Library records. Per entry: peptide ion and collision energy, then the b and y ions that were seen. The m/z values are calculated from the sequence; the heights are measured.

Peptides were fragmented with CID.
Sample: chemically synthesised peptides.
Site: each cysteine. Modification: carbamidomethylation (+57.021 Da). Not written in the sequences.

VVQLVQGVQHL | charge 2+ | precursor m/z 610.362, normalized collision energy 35
199.144 Th / 0.04 [b2]
269.161 Th / 0.08 [y2]
277.158 Th / 0.01 [y5++]
327.203 Th / 0.21 [b3]
341.188 Th / 0.04 [y6++]
390.722 Th / 0.01 [y7++]
397.219 Th / 0.09 [y3]
440.287 Th / 0.26 [b4]
447.264 Th / 0.01 [y8++]
496.288 Th / 0.16 [y4]
511.293 Th / 0.56 [y9++]
539.355 Th / 0.51 [b5]
544.814 Th / 1.00 [b10++]
553.309 Th / 0.70 [y5]
560.827 Th / 0.04 [y10++]
667.414 Th / 0.33 [b6]
681.368 Th / 0.44 [y6]
724.435 Th / 0.13 [b7]
780.436 Th / 0.36 [y7]
823.504 Th / 0.18 [b8]
893.520 Th / 0.28 [y8]
951.562 Th / 0.09 [b9]
1021.579 Th / 0.12 [y9]
1088.621 Th / 0.01 [b10]
1120.647 Th / 0.01 [y10]

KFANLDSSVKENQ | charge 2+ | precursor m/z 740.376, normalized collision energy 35
261.119 Th / 0.09 [y2]
276.171 Th / 0.04 [b2]
345.184 Th / 0.10 [b6++]
347.208 Th / 0.03 [b3]
390.162 Th / 0.05 [y3]
396.198 Th / 0.02 [y7++]
461.251 Th / 0.05 [b4]
510.254 Th / 0.01 [y9++]
518.257 Th / 0.52 [y4]
545.798 Th / 0.02 [b10++]
567.275 Th / 0.04 [y10++]
574.335 Th / 0.21 [b5]
602.794 Th / 0.06 [y11++]
610.320 Th / 0.26 [b11++]
617.325 Th / 0.22 [y5]
667.341 Th / 1.00 [b12++]
676.328 Th / 0.31 [y12++]
689.362 Th / 0.72 [b6]
704.357 Th / 0.25 [y6]
776.394 Th / 0.11 [b7]
791.389 Th / 0.57 [y7]
863.426 Th / 0.15 [b8]
906.416 Th / 0.32 [y8]
962.494 Th / 0.79 [b9]
1019.500 Th / 0.20 [y9]
1090.589 Th / 0.32 [b10]
1133.543 Th / 0.15 [y10]
1204.580 Th / 0.35 [y11]
1219.632 Th / 0.32 [b11]
1333.675 Th / 0.19 [b12]
1351.649 Th / 0.27 [y12]

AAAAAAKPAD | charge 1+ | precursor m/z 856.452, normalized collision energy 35
285.156 Th / 0.18 [b4]
302.135 Th / 0.05 [y3]
356.193 Th / 0.62 [b5]
427.230 Th / 1.00 [b6]
430.230 Th / 0.15 [y4]
501.267 Th / 0.05 [y5]
555.325 Th / 0.30 [b7]
572.304 Th / 0.05 [y6]
643.341 Th / 0.06 [y7]
652.378 Th / 0.06 [b8]
714.378 Th / 0.04 [y8]
723.415 Th / 0.22 [b9]
785.415 Th / 0.01 [y9]

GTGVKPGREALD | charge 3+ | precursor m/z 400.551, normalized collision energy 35
134.045 Th / 0.27 [y1]
159.076 Th / 0.32 [b2]
216.098 Th / 0.01 [b3]
222.134 Th / 0.01 [b5++]
247.129 Th / 0.04 [y2]
270.661 Th / 0.01 [b6++]
299.171 Th / 0.01 [b7++]
302.158 Th / 0.01 [y5++]
315.166 Th / 0.03 [b4]
318.166 Th / 0.01 [y3]
377.222 Th / 0.05 [b8++]
379.196 Th / 0.10 [y7++]
441.743 Th / 0.01 [b9++]
447.209 Th / 0.01 [y4]
477.262 Th / 0.05 [b10++]
492.777 Th / 0.13 [y9++]
533.804 Th / 1.00 [b11++]
540.314 Th / 0.01 [b6]
571.812 Th / 0.01 [y11++]
597.336 Th / 0.01 [b7]
603.310 Th / 0.01 [y5]
660.331 Th / 0.01 [y6]
753.437 Th / 0.03 [b8]
757.384 Th / 0.03 [y7]
882.479 Th / 0.01 [b9]
885.479 Th / 0.01 [y8]
953.516 Th / 0.01 [b10]

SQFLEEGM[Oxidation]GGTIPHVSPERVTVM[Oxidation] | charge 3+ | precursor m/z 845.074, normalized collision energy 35
265.122 Th / 0.02 [y2]
311.173 Th / 0.02 [y5++]
363.166 Th / 0.18 [b3]
366.169 Th / 0.04 [y3]
424.221 Th / 0.04 [y7++]
465.238 Th / 0.03 [y4]
476.250 Th / 0.08 [b4]
517.271 Th / 0.03 [y9++]
585.800 Th / 0.18 [y10++]
605.293 Th / 0.09 [b5]
621.339 Th / 0.03 [y5]
634.327 Th / 0.43 [y11++]
690.869 Th / 0.40 [y12++]
734.336 Th / 0.20 [b6]
741.393 Th / 0.13 [y13++]
750.381 Th / 0.11 [y6]
750.843 Th / 0.11 [b14++]
769.903 Th / 0.13 [y14++]
791.357 Th / 0.22 [b7]
798.414 Th / 0.35 [y15++]
800.377 Th / 0.23 [b15++]
847.434 Th / 0.03 [y7]
871.932 Th / 0.08 [y16++]
900.443 Th / 0.67 [y17++]
934.466 Th / 0.20 [y8]
938.392 Th / 0.10 [b8]
964.964 Th / 0.73 [y18++]
995.414 Th / 0.07 [b9]
1029.485 Th / 1.00 [y19++]
1033.535 Th / 0.06 [y9]
1034.991 Th / 0.05 [b19++]
1052.435 Th / 0.06 [b10]
1084.526 Th / 0.04 [b20++]
1135.050 Th / 0.12 [b21++]
1153.483 Th / 0.12 [b11]
1159.561 Th / 0.84 [y21++]
1170.594 Th / 0.09 [y10]
1223.591 Th / 0.02 [y22++]
1266.567 Th / 0.16 [b12]
1267.646 Th / 0.16 [y11]
1363.620 Th / 0.01 [b13]
1380.730 Th / 0.01 [y12]
1500.679 Th / 0.01 [b14]
1538.800 Th / 0.01 [y14]

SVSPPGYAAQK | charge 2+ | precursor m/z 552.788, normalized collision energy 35
187.108 Th / 0.06 [b2]
274.140 Th / 0.06 [b3]
275.171 Th / 0.01 [y2]
319.169 Th / 0.01 [y6++]
346.208 Th / 0.01 [y3]
367.695 Th / 0.02 [y7++]
371.193 Th / 0.01 [b4]
416.222 Th / 0.52 [y8++]
459.738 Th / 1.00 [y9++]
468.245 Th / 0.01 [b5]
509.272 Th / 0.02 [y10++]
525.267 Th / 0.06 [b6]
580.309 Th / 0.01 [y5]
637.330 Th / 0.01 [y6]
688.330 Th / 0.02 [b7]
734.383 Th / 0.06 [y7]
759.367 Th / 0.01 [b8]
830.404 Th / 0.01 [b9]
831.436 Th / 0.15 [y8]
918.468 Th / 0.23 [y9]
958.463 Th / 0.02 [b10]

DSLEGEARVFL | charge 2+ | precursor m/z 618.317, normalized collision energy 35
203.066 Th / 0.01 [b2]
279.170 Th / 0.36 [y2]
303.192 Th / 0.01 [y5++]
316.150 Th / 0.04 [b3]
378.239 Th / 0.09 [y3]
396.224 Th / 0.01 [y7++]
429.701 Th / 0.08 [b8++]
445.193 Th / 0.16 [b4]
460.745 Th / 0.02 [y8++]
479.235 Th / 0.19 [b9++]
502.214 Th / 0.03 [b5]
517.287 Th / 0.18 [y9++]
534.340 Th / 0.16 [y4]
552.770 Th / 0.84 [b10++]
560.803 Th / 0.06 [y10++]
605.377 Th / 0.21 [y5]
631.257 Th / 0.05 [b6]
702.294 Th / 0.08 [b7]
734.420 Th / 0.08 [y6]
791.441 Th / 0.51 [y7]
858.395 Th / 0.35 [b8]
920.484 Th / 0.20 [y8]
957.464 Th / 1.00 [b9]
1033.568 Th / 0.01 [y9]
1104.532 Th / 0.14 [b10]
1120.600 Th / 0.01 [y10]